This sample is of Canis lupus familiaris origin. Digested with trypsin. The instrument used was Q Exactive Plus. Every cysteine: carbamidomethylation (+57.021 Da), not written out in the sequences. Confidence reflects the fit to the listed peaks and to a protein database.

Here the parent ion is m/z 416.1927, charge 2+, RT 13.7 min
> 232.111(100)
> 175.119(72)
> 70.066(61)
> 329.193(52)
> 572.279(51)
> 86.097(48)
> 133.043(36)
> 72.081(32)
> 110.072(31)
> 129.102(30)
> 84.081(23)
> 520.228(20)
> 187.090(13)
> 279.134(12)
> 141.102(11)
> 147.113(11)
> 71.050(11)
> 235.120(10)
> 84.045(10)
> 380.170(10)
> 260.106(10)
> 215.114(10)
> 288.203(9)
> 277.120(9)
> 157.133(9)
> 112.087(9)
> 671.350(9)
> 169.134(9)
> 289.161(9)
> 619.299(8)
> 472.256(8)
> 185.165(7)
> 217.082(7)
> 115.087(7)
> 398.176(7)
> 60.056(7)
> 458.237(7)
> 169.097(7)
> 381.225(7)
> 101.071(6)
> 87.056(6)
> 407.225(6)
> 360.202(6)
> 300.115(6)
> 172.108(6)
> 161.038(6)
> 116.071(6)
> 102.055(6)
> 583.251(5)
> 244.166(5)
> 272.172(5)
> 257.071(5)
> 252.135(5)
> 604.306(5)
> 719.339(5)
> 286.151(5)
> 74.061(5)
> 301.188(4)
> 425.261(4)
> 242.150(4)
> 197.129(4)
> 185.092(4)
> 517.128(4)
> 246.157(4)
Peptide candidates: {"CVNEPGR": "99%"}
Modifications: only the fixed ones | Error: +0.4 ppm | Share of listed intensity explained: 51% | Cleavages seen: 5 of 6 | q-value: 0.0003 | Source protein: EGF-containing fibulin-like extracellular matrix protein 2 (EFEMP2, A0A8C0NH28) | Measured neutral mass: 830.371 Da | Residues the ladder does not order: P5-G6
Annotated peaks:
immonium P	70.066
immonium V	72.081
immonium E-H2O	84.045
immonium N	87.056
immonium E	102.055
immonium R-NH3	112.087
a1	133.043
y1	175.119
y2-NH3	215.114
a2	232.111
b2	260.106
y3	329.193
y4	458.237
y5	572.279
y6	671.350